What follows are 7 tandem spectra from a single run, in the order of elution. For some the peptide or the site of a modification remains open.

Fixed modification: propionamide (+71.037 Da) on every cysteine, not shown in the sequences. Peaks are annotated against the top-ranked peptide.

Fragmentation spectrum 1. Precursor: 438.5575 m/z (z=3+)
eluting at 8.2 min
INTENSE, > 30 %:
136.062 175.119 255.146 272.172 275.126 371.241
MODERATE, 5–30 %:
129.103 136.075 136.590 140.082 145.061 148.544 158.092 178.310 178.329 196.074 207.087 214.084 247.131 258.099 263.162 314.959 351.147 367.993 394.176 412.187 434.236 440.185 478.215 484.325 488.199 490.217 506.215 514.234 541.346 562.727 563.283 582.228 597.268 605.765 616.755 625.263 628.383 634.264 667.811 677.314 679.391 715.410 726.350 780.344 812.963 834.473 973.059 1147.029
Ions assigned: no assignments
Plausible peptides: unknown

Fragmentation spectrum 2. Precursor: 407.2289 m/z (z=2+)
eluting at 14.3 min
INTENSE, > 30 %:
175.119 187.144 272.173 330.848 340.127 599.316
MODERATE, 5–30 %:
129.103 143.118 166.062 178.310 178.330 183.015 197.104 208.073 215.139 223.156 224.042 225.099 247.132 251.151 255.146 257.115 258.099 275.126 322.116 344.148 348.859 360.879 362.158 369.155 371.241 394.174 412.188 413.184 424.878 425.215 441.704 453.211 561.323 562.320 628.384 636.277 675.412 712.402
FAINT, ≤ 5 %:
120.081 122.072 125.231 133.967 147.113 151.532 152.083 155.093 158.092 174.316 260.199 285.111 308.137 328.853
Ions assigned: no assignments
Plausible peptides: no reliable match

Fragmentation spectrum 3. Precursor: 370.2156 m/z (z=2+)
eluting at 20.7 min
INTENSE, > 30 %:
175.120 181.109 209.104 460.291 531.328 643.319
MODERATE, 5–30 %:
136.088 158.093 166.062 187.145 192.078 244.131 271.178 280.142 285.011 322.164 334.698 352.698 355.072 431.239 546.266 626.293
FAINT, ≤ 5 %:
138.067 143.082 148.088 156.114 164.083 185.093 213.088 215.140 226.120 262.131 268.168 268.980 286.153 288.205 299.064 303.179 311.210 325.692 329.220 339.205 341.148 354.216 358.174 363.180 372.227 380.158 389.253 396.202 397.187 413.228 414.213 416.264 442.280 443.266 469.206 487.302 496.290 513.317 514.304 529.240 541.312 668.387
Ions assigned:
175.120 → y1 +R
288.205 → y2 +L
460.291 → y4 +TA
531.328 → y5 +A
668.387 → y6 +H
334.698 → y6++
209.104 → b2 +AH
280.142 → b3 +A
158.093 → y1-NH3
271.178 → y2-NH3
442.280 → y4-H2O
443.266 → y4-NH3
513.317 → y5-H2O
514.304 → y5-NH3
325.692 → y6-H2O++
262.131 → b3-H2O
363.180 → b4-H2O
181.109 → a2
226.120 → internal-ATA-H2O
244.131 → internal-ATA
Plausible peptides:
#1 AHATALR - toss-up, 40%

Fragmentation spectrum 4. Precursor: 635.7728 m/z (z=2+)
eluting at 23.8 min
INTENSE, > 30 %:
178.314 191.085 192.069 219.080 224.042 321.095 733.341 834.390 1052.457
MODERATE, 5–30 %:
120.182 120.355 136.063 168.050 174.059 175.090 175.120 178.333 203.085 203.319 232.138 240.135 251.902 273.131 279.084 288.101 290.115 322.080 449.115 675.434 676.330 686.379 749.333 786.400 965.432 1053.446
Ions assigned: no assignments
Plausible peptides: none found

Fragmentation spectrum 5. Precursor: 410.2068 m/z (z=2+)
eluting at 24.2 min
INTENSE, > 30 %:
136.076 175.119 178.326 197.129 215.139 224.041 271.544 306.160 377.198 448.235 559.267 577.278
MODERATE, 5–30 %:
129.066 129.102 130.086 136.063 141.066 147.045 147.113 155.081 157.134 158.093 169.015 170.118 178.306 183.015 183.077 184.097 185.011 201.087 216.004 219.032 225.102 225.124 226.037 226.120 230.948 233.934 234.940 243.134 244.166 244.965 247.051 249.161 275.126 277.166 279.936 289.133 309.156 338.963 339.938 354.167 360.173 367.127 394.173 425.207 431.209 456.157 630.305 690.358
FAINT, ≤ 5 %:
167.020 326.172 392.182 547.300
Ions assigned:
175.119 → y1 +R
306.160 → y2 +M
377.198 → y3 +A
448.235 → y4 +A
577.278 → y5 +E
690.358 → y6 +L
243.134 → b2 +EL
158.093 → y1-NH3
289.133 → y2-NH3
360.173 → y3-NH3
431.209 → y4-NH3
559.267 → y5-H2O
225.124 → b2-H2O
354.167 → b3-H2O
425.207 → b4-H2O
215.139 → a2
183.077 → internal-EA-H2O
201.087 → internal-EA
Plausible peptides:
#1 ELEAAMR - very likely, 95%
PTMs: none
Elemental formula: C33H58N10O12S
Monoisotopic mass: 818.3956 Da
Precursor mass error: +4.2 ppm
Intensity explained: 47%

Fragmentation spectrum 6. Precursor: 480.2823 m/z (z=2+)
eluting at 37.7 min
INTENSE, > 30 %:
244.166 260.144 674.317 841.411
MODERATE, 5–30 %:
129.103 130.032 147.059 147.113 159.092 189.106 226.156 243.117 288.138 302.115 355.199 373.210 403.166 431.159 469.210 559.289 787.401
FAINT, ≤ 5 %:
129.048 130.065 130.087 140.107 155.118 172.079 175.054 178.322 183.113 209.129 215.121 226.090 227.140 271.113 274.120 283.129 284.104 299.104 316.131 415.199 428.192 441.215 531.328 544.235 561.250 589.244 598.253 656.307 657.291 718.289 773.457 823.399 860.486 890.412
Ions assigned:
531.328 → y5
773.457 → y7 +EI
860.486 → y8 +S
Plausible peptides:
#1 VSEISIVGR - long shot, 35%
Probable second peptide in the scan: CLDWEPK, 2+, precursor 481.23. Ions: y1 147.113, y2 244.166, b2 288.138, y3 373.210, b3 403.166, y4 559.289, b4 589.244, y5 674.317, b5 718.289, y6 787.401

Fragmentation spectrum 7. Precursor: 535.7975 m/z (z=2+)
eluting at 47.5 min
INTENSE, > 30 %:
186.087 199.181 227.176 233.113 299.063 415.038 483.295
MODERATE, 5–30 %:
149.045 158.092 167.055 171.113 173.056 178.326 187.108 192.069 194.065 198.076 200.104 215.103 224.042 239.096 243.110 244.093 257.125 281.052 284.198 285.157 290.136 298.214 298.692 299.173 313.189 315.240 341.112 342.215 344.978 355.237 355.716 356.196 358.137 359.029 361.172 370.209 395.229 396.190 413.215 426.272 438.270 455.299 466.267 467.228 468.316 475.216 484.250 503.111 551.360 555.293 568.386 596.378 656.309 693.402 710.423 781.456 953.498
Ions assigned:
361.172 → y3 +LDN
475.216 → y4 +N
355.237 → b3 +IQL
468.316 → b4 +L
596.378 → b5 +Q
710.423 → b6 +N
693.402 → b6-NH3
568.386 → a5
Plausible peptides:
#1 IQLLQNLDN - toss-up, 60%

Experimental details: The study asks how the meiotic recombinase DMC1 of Arabidopsis is ubiquitinated and degraded. Recombinant DMC1 expressed in and purified from E. coli was ubiquitinated in vitro and analysed by LC-MS/MS to map ubiquitinated lysines. Experimental condition: organism: Arabidopsis thaliana; material: recombinant DMC1 protein purified from Escherichia coli; treatment: in vitro ubiquitination assay. The digest was prepared with trypsin. The data come from Orbitrap Fusion Lumos.